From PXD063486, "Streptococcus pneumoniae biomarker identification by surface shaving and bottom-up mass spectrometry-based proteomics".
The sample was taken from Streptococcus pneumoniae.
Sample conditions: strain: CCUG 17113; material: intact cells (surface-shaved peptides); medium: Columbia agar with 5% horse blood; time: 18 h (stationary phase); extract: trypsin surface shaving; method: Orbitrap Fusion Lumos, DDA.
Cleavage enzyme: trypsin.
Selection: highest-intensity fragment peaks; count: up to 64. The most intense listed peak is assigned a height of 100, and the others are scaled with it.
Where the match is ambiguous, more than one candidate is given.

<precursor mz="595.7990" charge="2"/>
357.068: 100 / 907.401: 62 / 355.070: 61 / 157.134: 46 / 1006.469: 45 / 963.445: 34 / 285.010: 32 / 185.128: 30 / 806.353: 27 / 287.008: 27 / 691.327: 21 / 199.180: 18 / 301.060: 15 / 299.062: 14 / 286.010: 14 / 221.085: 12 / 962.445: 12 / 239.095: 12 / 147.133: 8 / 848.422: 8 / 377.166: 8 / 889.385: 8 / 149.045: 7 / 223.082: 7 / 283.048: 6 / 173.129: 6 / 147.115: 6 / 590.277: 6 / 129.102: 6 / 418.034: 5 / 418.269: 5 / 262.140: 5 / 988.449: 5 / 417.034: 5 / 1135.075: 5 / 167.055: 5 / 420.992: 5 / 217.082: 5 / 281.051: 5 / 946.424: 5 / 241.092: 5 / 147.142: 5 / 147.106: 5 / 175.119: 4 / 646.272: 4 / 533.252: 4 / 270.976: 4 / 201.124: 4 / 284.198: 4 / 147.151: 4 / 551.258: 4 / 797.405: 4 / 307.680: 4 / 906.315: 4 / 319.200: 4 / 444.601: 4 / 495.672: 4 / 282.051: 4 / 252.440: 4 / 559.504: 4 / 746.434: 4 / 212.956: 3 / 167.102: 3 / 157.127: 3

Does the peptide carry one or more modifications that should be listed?
None to report.

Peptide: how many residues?
12 amino acid residues.

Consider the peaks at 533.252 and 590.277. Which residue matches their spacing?
Observed 57.025, residue mass 57.021, matched to glycine (G).

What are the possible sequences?
AIVTDTGGVDDK (confidence 99%)

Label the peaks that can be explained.
y1+ (147.115) | y2+ (262.140) | y3+ (377.166) | y5+ (533.252) | y6+ (590.277) | y7+ (691.327) | y8+ (806.353) | y9+ (907.401) | y10+ (1006.469) | b2+ (185.128) | b3+ (284.198) | y1-H2O+ (129.102) | y9-H2O+ (889.385) | a2+ (157.134)

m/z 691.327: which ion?
The m/z 691.327 peak is y7+, meaning the last 7 residues (TGGVDDK), charge 1+.

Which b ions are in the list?
b2 and b3.

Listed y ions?
y1, y2, y3, y5, y6, y7, y8, y9 and y10.